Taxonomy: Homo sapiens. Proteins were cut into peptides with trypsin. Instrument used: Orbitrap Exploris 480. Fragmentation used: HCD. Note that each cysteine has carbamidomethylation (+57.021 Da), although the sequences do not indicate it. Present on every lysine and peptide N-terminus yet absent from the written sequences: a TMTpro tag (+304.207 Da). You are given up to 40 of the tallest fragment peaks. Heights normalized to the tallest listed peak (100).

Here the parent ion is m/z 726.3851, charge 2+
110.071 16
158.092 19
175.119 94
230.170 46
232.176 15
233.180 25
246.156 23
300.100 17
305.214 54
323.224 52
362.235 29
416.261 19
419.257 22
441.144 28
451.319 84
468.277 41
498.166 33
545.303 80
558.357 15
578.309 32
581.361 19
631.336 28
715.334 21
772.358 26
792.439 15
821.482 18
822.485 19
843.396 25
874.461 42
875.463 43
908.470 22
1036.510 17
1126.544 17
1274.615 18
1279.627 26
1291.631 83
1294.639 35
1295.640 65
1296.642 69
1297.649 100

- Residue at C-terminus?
  R (arginine).

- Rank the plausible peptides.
  GTDLTDEQIR
Match probability: 99%

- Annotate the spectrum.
  y1 (175.119), y4 (545.303), intact tag (305.214), y7 13C (875.463), y7 (874.461), b3 (578.309), b1 (362.235), y1-17 (158.092), y3 (416.261), b7 (1036.510), b5 (792.439)